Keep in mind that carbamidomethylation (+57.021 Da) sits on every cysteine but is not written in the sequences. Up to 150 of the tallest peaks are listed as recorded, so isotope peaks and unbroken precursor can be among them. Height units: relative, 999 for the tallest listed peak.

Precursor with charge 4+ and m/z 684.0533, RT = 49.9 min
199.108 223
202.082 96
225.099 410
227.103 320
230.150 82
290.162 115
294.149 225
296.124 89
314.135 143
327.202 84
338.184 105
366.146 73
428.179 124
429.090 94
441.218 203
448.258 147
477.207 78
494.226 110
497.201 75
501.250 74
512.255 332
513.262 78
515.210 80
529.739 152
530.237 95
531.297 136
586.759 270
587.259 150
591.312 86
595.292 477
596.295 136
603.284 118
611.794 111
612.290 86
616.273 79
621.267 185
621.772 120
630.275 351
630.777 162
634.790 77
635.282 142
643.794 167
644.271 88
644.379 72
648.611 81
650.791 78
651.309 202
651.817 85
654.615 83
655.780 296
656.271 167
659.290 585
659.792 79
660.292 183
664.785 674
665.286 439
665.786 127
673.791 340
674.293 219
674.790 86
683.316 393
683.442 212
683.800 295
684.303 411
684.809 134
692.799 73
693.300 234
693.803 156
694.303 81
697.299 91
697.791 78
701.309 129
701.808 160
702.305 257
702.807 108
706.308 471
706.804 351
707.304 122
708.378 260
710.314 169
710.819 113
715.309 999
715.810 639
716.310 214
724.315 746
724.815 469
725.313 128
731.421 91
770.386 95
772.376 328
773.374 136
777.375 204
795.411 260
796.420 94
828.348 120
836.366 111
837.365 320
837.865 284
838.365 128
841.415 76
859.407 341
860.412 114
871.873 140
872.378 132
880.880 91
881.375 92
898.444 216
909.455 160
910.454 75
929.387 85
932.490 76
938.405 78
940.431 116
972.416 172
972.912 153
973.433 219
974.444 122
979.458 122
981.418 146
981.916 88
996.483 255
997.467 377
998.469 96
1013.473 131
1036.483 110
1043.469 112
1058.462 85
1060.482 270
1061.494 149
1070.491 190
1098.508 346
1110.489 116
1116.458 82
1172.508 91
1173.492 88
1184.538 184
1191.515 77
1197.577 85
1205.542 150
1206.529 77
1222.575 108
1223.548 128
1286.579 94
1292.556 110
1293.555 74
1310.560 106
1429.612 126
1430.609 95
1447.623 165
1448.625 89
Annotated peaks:
m/z 294.15: y2 +M[Oxidation]K
m/z 441.22: y3 +F
m/z 512.26: y4 +A
m/z 659.29: y5 +M[Oxidation]
m/z 772.38: y6 +L
m/z 859.41: y7 +S
m/z 1060.48: y9 +SN
m/z 1286.58: y11 +PE
m/z 643.79: y11^2
m/z 225.10: b2 +HS
m/z 338.18: b3 +L
m/z 501.25: b4 +Y
m/z 1058.46: b9
m/z 529.74: b9^2
m/z 1172.51: b10 +N
m/z 586.76: b10^2
m/z 630.28: b11^2 +S
m/z 673.79: b12^2 +S
m/z 1447.62: b13 +T
m/z 724.32: b13^2
m/z 837.37: b15^2 +PE
m/z 880.88: b16^2 +S
m/z 981.42: b18^2 +NS
m/z 654.62: b18^3
m/z 230.15: y2-64
m/z 448.26: y4-64
m/z 595.29: y5-64
m/z 708.38: y6-64
m/z 795.41: y7-64
m/z 909.46: y8-64
m/z 996.48: y9-64
m/z 1222.58: y11-64
m/z 611.79: y11-64^2
m/z 634.79: y11-18^2
m/z 635.28: y11-17^2
m/z 621.27: b11-18^2
m/z 664.79: b12-18^2
m/z 1429.61: b13-18
m/z 715.31: b13-18^2
m/z 871.87: b16-18^2
m/z 929.39: b17-17^2
m/z 972.42: b18-18^2
m/z 199.11: TP internal
m/z 202.08: NS internal
m/z 227.10: PE internal
m/z 296.12: PES-18 internal
m/z 314.14: PES internal
m/z 366.15: M[Oxidation]AF internal
m/z 428.18: PESN internal
m/z 515.21: PESNS internal
m/z 513.26: y4 iso1
m/z 530.24: b9^2 iso1
m/z 587.26: b10^2 iso1
m/z 596.30: y5-64 iso1
m/z 612.29: y11-64^2 iso1
m/z 621.77: b11-18^2 iso1
m/z 630.78: b11^2 iso1
m/z 660.29: y5 iso1
m/z 665.29: b12-18^2 iso1
m/z 665.79: b12-18^2 iso2
m/z 674.29: b12^2 iso1
m/z 674.79: b12^2 iso2
m/z 715.81: b13-18^2 iso1
m/z 716.31: b13-18^2 iso2
m/z 724.82: b13^2 iso1
m/z 725.31: b13^2 iso2
m/z 773.37: y6 iso1
m/z 796.42: y7-64 iso1
m/z 837.87: b15^2 iso1
m/z 838.37: b15^2 iso2
m/z 860.41: y7 iso1
m/z 872.38: b16-18^2 iso1
m/z 881.38: b16^2 iso1
m/z 910.45: y8-64 iso1
m/z 972.91: b18-18^2 iso1
m/z 981.92: b18^2 iso1
m/z 1061.49: y9 iso1
m/z 1430.61: b13-18 iso1
m/z 1448.63: b13 iso1
Potential peptides:
1. HSLYGNRDDNSSTPESNSLM[Oxidation]AFM[Oxidation]K, 99%
Chemical formula: C112H173N33O43S2; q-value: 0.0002; Protein: Putative lipoprotein (PBR_0668, D8DZR1); Position in protein: 344-367; Taxon: Segatella baroniae

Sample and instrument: The sample is from Segatella baroniae B14. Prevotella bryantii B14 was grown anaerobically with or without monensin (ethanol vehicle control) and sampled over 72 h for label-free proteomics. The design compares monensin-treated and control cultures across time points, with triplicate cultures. Recorded for this sample: strain: B14; material: cells; medium: M2-B. Enzyme used for proteolysis: trypsin. Acquired on Q Exactive HF with HCD.